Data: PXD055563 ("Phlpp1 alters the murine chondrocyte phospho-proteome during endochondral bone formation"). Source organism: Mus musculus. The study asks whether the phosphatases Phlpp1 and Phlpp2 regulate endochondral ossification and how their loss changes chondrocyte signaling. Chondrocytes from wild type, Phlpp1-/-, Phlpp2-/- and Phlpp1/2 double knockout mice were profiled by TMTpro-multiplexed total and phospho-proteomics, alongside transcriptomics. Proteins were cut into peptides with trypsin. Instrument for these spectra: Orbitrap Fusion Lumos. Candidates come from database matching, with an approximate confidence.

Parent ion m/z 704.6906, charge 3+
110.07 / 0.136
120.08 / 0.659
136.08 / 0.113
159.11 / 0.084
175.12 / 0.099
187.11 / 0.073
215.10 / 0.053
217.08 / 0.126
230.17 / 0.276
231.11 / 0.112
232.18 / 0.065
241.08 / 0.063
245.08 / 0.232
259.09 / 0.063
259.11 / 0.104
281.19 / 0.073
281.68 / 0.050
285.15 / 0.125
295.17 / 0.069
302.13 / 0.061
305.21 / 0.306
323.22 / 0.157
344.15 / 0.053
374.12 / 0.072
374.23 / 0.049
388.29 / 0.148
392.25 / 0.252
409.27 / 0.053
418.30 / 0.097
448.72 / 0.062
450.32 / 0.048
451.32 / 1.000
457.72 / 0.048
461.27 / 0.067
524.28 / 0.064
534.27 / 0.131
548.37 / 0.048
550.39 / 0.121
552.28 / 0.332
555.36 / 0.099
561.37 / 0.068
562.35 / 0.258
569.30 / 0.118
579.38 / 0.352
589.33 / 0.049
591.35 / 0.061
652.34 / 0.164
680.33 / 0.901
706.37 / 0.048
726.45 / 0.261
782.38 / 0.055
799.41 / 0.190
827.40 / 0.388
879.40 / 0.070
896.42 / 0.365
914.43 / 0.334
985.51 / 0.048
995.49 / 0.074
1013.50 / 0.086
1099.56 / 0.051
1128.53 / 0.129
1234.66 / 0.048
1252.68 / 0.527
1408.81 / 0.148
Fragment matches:
451.32,y1
680.33,b3
120.08,imm F
827.40,b4
896.42,b5-H2O
579.38,y2
914.43,b5
552.28,b2
305.21,tag ion
726.45,y3
562.35,y2-NH3
392.25,b1
245.08,DE internal
799.41,a4
652.34,a3
534.27,b2-H2O
1128.53,b7
217.08,DE-CO internal
1013.50,b6
159.11,SV-CO internal
995.49,b6-H2O
187.11,SV internal
374.12,DEE internal
561.37,y2-H2O
524.28,a2
259.09,EE internal
241.08,EE-H2O internal
302.13,SVD internal
215.10,VD internal
1099.56,y6
281.68,y2-NH3++
985.51,a6
Candidates, best first:
- [TMTpro]-SC[Carbamidomethyl]QFSVDEEFQK[TMTpro], near certain, 99%
PTMs: a TMTpro tag on the N-terminus, carbamidomethylation on C2 and a TMTpro tag on K12; Bonds covered: 10 of 11; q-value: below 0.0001; Protein match: General transcription factor IIE subunit 2 (Gtf2e2, Q9D902); Location: 208-219; Protein's organism: Mus musculus; Precursor neutral mass: 2111.050 Da; Order taken from the database: none